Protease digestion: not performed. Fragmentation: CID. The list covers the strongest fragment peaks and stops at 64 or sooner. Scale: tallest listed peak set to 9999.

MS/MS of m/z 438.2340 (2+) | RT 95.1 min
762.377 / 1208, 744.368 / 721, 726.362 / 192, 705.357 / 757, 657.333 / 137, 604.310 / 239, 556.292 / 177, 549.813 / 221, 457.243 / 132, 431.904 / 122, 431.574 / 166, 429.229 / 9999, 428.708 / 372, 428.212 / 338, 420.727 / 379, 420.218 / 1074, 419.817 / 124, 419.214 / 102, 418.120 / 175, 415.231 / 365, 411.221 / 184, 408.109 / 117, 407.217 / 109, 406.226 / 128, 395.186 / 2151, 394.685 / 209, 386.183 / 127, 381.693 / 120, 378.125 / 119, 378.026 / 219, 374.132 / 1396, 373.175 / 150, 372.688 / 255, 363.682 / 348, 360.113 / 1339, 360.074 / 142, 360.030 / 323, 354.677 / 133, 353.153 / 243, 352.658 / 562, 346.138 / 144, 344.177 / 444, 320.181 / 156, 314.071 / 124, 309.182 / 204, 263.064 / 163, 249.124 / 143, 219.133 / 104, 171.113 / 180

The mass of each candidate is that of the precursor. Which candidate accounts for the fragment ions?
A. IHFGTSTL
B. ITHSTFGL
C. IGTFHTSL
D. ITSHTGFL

Choose C, IGTFHTSL.

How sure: very strong
Peak annotations:
b2	171.113
y2	219.133
internal TF	249.124
y3	320.181
y6-H2O++	344.177
b7-H2O++	363.682
b7++	372.688
y7++	381.693
internal TFH	386.183
parent-H2O++	429.229
y4	457.243
b5	556.292
y5	604.310
b6	657.333
y6	705.357
b7-H2O	726.362
b7	744.368
y7	762.377